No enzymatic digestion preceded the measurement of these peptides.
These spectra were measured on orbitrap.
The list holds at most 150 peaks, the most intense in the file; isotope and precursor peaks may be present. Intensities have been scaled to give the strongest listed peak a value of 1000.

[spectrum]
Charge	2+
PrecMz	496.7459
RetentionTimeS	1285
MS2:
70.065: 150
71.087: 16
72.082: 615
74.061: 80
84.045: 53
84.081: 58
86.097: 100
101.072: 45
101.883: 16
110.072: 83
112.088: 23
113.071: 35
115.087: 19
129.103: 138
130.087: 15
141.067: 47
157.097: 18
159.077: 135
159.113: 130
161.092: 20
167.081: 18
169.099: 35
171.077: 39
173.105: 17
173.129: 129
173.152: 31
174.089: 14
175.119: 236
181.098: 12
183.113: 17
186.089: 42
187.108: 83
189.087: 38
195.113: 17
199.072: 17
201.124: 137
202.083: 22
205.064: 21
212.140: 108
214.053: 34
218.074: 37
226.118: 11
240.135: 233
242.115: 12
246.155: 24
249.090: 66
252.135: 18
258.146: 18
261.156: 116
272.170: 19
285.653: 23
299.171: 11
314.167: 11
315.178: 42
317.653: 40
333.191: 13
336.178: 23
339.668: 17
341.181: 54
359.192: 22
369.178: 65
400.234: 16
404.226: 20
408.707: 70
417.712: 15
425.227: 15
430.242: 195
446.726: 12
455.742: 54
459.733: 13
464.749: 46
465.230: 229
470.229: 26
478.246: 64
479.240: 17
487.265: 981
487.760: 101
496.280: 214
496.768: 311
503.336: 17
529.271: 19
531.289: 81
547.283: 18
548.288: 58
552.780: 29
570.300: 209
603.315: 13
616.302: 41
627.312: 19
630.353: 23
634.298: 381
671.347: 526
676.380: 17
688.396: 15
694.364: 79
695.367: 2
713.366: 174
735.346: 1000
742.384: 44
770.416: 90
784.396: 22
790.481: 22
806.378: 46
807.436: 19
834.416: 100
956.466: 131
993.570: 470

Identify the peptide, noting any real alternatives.
GTVTM(+15.99)GPSAR, probability 99%

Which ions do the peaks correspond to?
70.065	immonium P
72.082	immonium V
74.061	immonium T
112.088	immonium R-NH3
141.067	b2-H2O
159.077	b2
173.129	int TV-CO
175.119	y1
183.113	int TV-H2O
201.124	int TV
205.064	int M(+15.99)G
240.135	b3-H2O
242.115	int GPS
246.155	y2
249.090	int TM(+15.99)
258.146	b3
285.653	y6-CH4SO 2+
315.178	y3-H2O
317.653	y6 2+
333.191	y3
341.181	b4-H2O
359.192	b4
408.707	y8-H2O 2+
417.712	y8 2+
430.242	y4
464.749	precursor-CH4SO 2+
487.265	y5
570.300	y6-CH4SO
634.298	y6
671.347	y7-CH4SO
735.346	y7
770.416	y8-CH4SO
834.416	y8

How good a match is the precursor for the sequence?
Theory gives m/z 496.7451; the error is then +1.6 ppm.

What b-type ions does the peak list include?
b2, b3 and b4.

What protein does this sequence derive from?
Mediator of RNA polymerase II transcription subunit 20 (MED20, Q9H944), residues 127 to 136.